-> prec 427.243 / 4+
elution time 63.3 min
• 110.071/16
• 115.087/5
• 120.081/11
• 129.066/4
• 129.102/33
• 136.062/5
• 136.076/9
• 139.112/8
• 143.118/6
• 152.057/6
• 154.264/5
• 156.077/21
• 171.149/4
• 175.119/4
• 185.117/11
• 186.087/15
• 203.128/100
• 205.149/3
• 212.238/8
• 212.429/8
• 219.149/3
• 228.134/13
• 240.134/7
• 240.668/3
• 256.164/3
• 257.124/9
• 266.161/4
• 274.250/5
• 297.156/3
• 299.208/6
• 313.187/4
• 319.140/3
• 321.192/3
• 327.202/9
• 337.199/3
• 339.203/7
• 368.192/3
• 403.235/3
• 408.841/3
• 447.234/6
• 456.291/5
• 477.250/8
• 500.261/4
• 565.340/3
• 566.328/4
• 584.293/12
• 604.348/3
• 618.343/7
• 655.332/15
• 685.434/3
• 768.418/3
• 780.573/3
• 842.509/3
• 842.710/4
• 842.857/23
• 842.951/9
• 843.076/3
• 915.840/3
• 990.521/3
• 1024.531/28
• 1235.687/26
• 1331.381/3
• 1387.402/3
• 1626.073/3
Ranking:
  QKVVAGVANALAHKYH (99%)
Elemental formula: C77H124N24O20 | Monoisotopic mass: 1704.9424 Da | Backbone bonds with an ion: 8 of 15 | Order not fixed by the main ion series: Q1-V7, N9-A10
Ion assignments: y1+ = 156.077, y2+ = 319.140, y3+ = 447.234, y4+ = 584.293, y5+ = 655.332, y6+ = 768.418, y8++ = 477.250, y9+ = 1024.531, b2-NH3+ = 240.134, b2-H2O++ = 120.081, b3-NH3+ = 339.203, b4-H2O++ = 219.149, b6-H2O+ = 565.340, b6-NH3+ = 566.328, int. VAG = 228.134, int. ALA = 256.164, int. ANA = 257.124, int. VVAG = 327.202, int. AHK = 337.199, int. AHKY = 500.261, imm(H) = 110.071, imm(Y) = 136.076

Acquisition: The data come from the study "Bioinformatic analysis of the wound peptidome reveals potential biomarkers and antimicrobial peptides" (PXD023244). The sample is from Homo sapiens. Experimental condition: material: wound fluid; method: Q Exactive HF-X, label free, data-dependent acquisition. Digestion protocol: none (no protease).